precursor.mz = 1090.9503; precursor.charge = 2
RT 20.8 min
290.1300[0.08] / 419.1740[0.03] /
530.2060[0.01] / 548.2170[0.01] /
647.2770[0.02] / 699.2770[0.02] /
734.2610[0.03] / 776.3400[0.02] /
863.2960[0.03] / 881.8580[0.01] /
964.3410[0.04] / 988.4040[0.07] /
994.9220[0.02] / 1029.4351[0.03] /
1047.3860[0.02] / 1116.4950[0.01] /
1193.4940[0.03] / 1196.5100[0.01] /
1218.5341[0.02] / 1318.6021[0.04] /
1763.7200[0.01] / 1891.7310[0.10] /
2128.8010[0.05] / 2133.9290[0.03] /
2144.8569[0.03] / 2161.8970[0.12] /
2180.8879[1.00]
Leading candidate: DAEMTDAETTKPDEVEEPSS (secure)
Modified residues: none
Molecular formula: C87H137N21O42S
Calculated mass: 2179.8951 Da
Backbone bonds with an ion: 11 of 19
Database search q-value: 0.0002
Protein match: Heat shock protein Hsp88 (PDIGIT_LOCUS334, A0A9W4U1M1)
Observed mass: 2179.886 Da
Peak annotations:
290.13	y3
419.17	y4
530.21	y5-H2O
548.22	y5
647.28	y6
699.28	PDEVEE internal
734.26	b7
776.34	y7
863.30	b8
881.86	b16²⁺
964.34	b9
988.40	y9
994.92	b18²⁺
1029.44	b19-H2O²⁺
1047.39	b10-H2O
1116.50	y10
1193.49	b11
1318.60	y12
1891.73	b17
2180.89	prec

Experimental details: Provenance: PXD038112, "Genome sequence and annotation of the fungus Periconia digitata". The sample was obtained from Periconia digitata. Recorded for this sample: strain: Y3 (CNCM I-4278); material: mycelium. Proteins were cut into peptides with trypsin. MS/MS acquired on timsTOF Pro.